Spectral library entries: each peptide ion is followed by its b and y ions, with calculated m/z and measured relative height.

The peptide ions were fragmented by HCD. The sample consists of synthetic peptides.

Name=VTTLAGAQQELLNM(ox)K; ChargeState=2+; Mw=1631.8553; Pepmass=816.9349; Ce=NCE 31
m/z|I|label
147.113|8|y1
201.123|20|b2
294.148|25|y2
302.171|23|b3
408.191|71|y3
415.255|14|b4
486.292|11|b5
510.263|2|y8^2
521.275|46|y4
543.314|3|b6
574.292|2|y10^2
609.811|8|y11^2
614.351|6|b7
634.359|32|y5
666.353|6|y12^2
716.877|1|y13^2
742.409|3|b8
763.402|24|y6
767.401|1|y14^2
870.468|2|b9
891.460|24|y7
999.511|4|b10
1019.519|24|y8
1090.556|21|y9
1112.595|2|b11
1147.578|100|y10
1218.615|65|y11
1225.679|1|b12
1331.699|10|y12
1432.746|8|y13
1533.794|1|y14

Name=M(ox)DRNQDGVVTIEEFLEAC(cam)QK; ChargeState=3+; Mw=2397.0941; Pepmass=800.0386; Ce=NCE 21
m/z|I|label
147.113|23|y1
275.171|10|y2
435.202|76|y3
466.698|30|b8^2
506.239|86|y4
516.232|36|b9^2
566.756|57|b10^2
623.298|24|b11^2
633.805|10|y10^2
635.282|100|y5
687.820|48|b12^2
733.863|13|y12^2
748.366|70|y6
752.341|85|b13^2
825.875|65|b14^2
833.321|9|b7
882.417|30|b15^2
895.434|74|y7
932.389|65|b8
946.938|27|b16^2
982.457|23|b17^2
1024.477|58|y8
1031.458|55|b9
1126.502|14|b19^2
1132.505|20|b10
1153.519|86|y9
1245.589|17|b11
1266.604|20|y10
1367.651|27|y11

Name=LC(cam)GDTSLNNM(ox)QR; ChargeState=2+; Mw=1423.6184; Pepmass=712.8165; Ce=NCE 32
m/z|I|label
175.119|18|y1
274.122|63|b2
303.178|17|y2
331.143|9|b3
396.195|1|y6^2
446.170|16|b4
450.213|13|y3
490.235|1|y8^2
547.218|6|b5
564.256|23|y4
576.259|1|y10^2
634.250|4|b6
656.274|11|y11^2
678.299|62|y5
747.334|1|b7
791.383|36|y6
861.377|6|b8
878.415|54|y7
979.463|49|y8
1094.490|18|y9
1151.511|100|y10
1250.514|1|b11
1311.542|10|y11

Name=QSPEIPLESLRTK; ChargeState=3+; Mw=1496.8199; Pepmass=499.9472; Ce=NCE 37
m/z|I|label
147.113|22|y1
216.098|12|b2
248.160|4|y2
302.692|5|y5^2
404.262|7|y3
423.756|5|y7^2
442.193|5|b4
472.282|65|y8^2
517.346|14|y4
528.824|8|y9^2
604.378|68|y5
641.872|3|y11^2
733.420|97|y6
846.504|47|y7
943.557|100|y8
1056.641|7|y9

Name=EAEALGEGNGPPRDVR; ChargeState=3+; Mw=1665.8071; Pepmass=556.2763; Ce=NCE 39
m/z|I|label
175.119|30|y1
195.111|5|y3^2
201.087|27|b2
273.161|2|y4^2
274.187|100|y2
330.130|5|b3
389.214|6|y3
401.167|2|b4
484.257|10|y9^2
548.778|3|y10^2
577.289|35|y11^2
633.831|11|y12^2
669.350|13|y13^2
733.871|5|y14^2

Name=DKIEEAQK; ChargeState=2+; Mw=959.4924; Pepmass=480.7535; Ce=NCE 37
m/z|I|label
147.113|44|y1
244.129|53|b2
275.171|24|y2
346.208|47|y3
357.213|27|b3
423.240|13|y7^2
475.251|37|y4
486.256|6|b4
604.294|84|y5
615.298|9|b5
686.336|6|b6
717.378|100|y6

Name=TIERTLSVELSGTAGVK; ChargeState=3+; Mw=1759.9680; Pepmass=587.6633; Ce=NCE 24
m/z|I|label
147.113|12|y1
215.139|20|b2
303.203|4|y3
310.174|7|y7^2
357.711|4|b6^2
366.716|14|y8^2
374.240|5|y4
401.227|9|b7^2
431.237|2|y9^2
450.761|8|b8^2
475.287|5|y5
480.772|5|y10^2
500.283|2|b4
515.282|50|b9^2
524.288|2|y11^2
532.309|52|y6
571.824|16|b10^2
615.340|14|b11^2
619.341|100|y7
709.404|13|y14^2
714.414|15|b6
732.425|54|y8
758.404|2|b15^2
773.925|55|y15^2
801.446|29|b7
830.467|4|y16^2
861.468|29|y9
900.515|26|b8
960.536|3|y10
1029.557|41|b9
1047.568|5|y11
1142.642|3|b10

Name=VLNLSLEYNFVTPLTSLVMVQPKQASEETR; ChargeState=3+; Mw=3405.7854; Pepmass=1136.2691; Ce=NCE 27
m/z|I|label
175.119|6|y1
213.160|18|b2
276.167|11|y2
327.203|88|b3
405.209|5|y3
440.287|24|b4
523.267|5|y9^2
527.319|23|b5
621.284|7|y5
640.403|16|b6
692.321|7|y6
702.351|7|y12^2
751.885|4|y13^2
769.445|26|b7
820.380|7|y7
851.943|5|y15^2
902.467|6|y16^2
932.509|15|b8
948.474|4|y8
1007.536|83|y18^2
1045.527|43|y9
1046.552|24|b9
1058.059|100|y19^2
1107.594|80|y20^2
1173.586|27|y10
1181.128|50|y21^2
1193.620|19|b10
1238.149|74|y22^2
1272.654|11|y11
1292.688|5|b11
1319.681|73|y23^2
1384.202|58|y24^2
1393.736|4|b12
1393.762|4|b25^2
1403.695|18|y12
1440.744|29|y25^2
1484.260|43|y26^2
1502.763|10|y13
1540.802|7|y27^2
1615.847|3|y14
1702.879|5|y15

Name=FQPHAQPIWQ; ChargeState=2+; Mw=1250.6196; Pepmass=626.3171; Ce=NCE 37
m/z|I|label
147.076|100|y1
276.134|37|b2
333.156|78|y2
355.174|12|b6^2
373.187|4|b3
403.701|6|b7^2
446.240|4|y3
510.246|18|b4
543.293|11|y4
553.283|13|b9^2
581.283|40|b5
671.351|1|y5
709.342|72|b6
806.394|15|b7
919.478|19|b8
976.500|3|y8
1105.558|1|b9

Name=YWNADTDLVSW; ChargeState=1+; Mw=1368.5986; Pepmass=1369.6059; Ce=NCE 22
m/z|I|label
292.129|1|y2
350.150|2|b2
464.193|3|b3
535.230|3|b4
650.257|8|b5
720.356|3|y6
751.305|8|b6
835.383|2|y7
866.332|15|b7
906.420|3|y8
979.416|44|b8
1020.463|5|y9
1078.484|100|b9
1165.516|28|b10

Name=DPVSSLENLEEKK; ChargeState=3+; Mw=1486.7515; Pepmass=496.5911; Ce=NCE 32
m/z|I|label
147.113|33|y1
213.087|53|b2
267.150|2|y4^2
275.208|35|y2
312.155|27|b3
323.692|6|y5^2
380.714|8|y6^2
399.187|12|b4
404.250|18|y3
445.235|10|y7^2
501.777|34|y8^2
533.293|42|y4
545.293|47|y9^2
588.809|100|y10^2
599.304|8|b6
638.343|38|y11^2
646.377|29|y5
686.870|4|y12^2
728.346|10|b7
760.420|50|y6
842.389|6|b8
889.463|46|y7
955.473|1|b9
1002.547|19|y8
1089.579|13|y9
1176.611|10|y10